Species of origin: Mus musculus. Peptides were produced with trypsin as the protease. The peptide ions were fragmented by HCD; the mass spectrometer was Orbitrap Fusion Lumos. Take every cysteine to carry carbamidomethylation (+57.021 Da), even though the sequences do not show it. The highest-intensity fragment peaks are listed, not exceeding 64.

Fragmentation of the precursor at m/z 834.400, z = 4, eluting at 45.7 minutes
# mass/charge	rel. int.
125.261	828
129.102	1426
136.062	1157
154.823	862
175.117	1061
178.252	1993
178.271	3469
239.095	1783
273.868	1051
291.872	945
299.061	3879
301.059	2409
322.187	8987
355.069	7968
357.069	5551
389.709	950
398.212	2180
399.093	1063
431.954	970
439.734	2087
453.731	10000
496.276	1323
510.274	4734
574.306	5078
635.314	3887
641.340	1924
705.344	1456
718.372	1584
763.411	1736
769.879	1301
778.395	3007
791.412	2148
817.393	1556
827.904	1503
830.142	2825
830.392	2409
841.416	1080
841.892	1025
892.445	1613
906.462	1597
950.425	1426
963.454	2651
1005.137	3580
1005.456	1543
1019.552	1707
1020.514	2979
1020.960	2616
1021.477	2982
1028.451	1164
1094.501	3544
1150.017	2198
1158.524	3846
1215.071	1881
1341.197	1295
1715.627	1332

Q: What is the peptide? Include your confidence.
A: ASTRPQHQIQFDEDMDSSLKQEKPTDFR (very strong)

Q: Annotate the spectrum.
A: {"y1": 175.117, "y2": 322.187, "y5": 635.314, "y6": 763.411, "y7": 892.445, "y8": 1020.514, "y12++": 718.372, "y14++": 841.416, "y16++": 963.454, "y17++": 1020.960, "y18++": 1094.501, "y19++": 1158.524, "y20++": 1215.071, "b6": 641.340, "b7": 778.395, "b7++": 389.709, "b8": 906.462, "b8++": 453.731, "b9": 1019.552, "b9++": 510.274, "b10++": 574.306, "b12++": 705.344, "b13++": 769.879, "b16++": 950.425, "b26+++": 1005.137, "y19-NH3++": 1150.017, "b4-H2O": 398.212, "b18-H2O++": 1028.451, "prec-NH3++++": 830.142, "prec-NH3++++ 13C": 830.392}

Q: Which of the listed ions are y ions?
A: y1, y2, y5, y6, y7, y8, y12, y14, y16, y17, y18, y19 and y20.

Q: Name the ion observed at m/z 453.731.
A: You are looking at b8++ at m/z 453.731, which corresponds to the first 8 residues (ASTRPQHQ), charge 2+.

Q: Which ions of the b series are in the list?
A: b6, b7, b8, b9, b10, b12, b13, b16 and b26.

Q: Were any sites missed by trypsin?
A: 1 missed: after K20.